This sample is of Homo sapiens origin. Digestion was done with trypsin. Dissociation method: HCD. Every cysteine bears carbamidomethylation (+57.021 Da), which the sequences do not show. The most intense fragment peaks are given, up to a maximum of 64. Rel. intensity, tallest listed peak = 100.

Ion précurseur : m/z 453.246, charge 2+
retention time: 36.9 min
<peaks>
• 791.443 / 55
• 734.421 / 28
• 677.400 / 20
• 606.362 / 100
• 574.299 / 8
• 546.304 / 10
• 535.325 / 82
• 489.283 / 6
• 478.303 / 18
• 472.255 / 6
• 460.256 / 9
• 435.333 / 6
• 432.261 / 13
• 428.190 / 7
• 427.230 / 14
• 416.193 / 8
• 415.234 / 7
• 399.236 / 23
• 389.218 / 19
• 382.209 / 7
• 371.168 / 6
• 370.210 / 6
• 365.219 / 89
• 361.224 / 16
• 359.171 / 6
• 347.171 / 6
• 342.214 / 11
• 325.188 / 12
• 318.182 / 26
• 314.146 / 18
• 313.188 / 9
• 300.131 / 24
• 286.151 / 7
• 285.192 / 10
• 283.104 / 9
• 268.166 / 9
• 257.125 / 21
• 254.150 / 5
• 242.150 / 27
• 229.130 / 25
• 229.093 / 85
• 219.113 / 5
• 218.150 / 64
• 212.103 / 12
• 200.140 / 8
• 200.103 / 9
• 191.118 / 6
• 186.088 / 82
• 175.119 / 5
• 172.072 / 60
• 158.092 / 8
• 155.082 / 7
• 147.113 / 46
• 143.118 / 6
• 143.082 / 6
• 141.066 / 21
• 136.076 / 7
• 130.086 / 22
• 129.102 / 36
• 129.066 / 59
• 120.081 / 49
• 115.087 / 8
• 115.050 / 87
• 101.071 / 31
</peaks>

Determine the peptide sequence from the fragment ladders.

The precursor is at m/z 453.246, its charge is 2+, and its neutral mass is 904.477 Da.

y series | from C-terminus | start H2O + H+ (19.018):
y1 147.113: +128.095 = K
y2 218.150: +71.037 = A
y3 365.219: +147.069 = F
y4 478.303: +113.084 = L/I
y5 535.325: +57.022 = G
y6 606.362: +71.037 = A
y7 677.400: +71.038 = A
y8 734.421: +57.021 = G
y9 791.443: +57.022 = G
Step from the last y ion to MH+: 114.04 = a gap consistent with N, or G + G

b ladder, starting at 1.007 for a proton, read from the N-terminus:
b? 115.050: +114.043 = a gap consistent with N, or G + G
b? 172.072: +57.022 = G
b? 229.093: +57.021 = G
b? 300.131: +71.038 = A
b? 371.168: +71.037 = A
b? 428.190: +57.022 = G

Result: {114.043}GGAAGLFAK, incomplete where a mass is shown. Mass does not tell L from I, so L stands for either.

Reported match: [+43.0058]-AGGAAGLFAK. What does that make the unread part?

114.043 Da is [+43.0058]-A, whose residues add up to 114.043.
Total: 904.477 Da calculated, 904.477 Da from the precursor.

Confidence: very strong, 99%
Assigned peaks:
606.362	y6
365.219	y3
115.050	b1
229.093	b3
186.088	GGA internal
535.325	y5
218.150	y2
172.072	b2
129.066	GA internal
791.443	y9
120.081	imm. F
147.113	y1
129.102	y1-H2O
101.071	GA-CO internal
734.421	y8
242.150	AGL internal
318.182	GLF internal
300.131	b4
130.086	y1-NH3
257.125	GGAA internal
677.400	y7
389.218	AGLF internal
478.303	y4
200.103	GAA internal
313.188	AAGL internal
268.166	y5^2
115.087	AA-CO internal
200.140	y2-H2O
428.190	b6
191.118	FA-CO internal
371.168	b5
143.082	AA internal
219.113	FA internal